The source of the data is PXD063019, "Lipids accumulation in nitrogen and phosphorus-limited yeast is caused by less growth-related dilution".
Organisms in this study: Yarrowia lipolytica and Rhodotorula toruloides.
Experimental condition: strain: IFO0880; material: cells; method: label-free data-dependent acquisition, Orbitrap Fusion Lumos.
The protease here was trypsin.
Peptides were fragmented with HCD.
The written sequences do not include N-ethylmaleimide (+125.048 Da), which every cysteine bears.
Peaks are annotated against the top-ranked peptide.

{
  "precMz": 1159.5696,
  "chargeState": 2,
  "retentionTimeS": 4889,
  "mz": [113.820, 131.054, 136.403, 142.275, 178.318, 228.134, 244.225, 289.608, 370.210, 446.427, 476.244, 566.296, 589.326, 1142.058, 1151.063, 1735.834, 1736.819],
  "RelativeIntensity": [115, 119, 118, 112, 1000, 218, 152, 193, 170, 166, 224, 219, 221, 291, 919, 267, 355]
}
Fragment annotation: 476.24 y4, 589.33 y5 +L, 1735.83 y15, 370.21 b3 +QQI, 566.30 b5-NH3, 1151.06 precursor-NH3(2+), 228.13 internal IN
Matches:
1) QQINVETDDETLTEILNNTK (60%)
2) something else (40%)
Precursor neutral mass: 2317.125 Da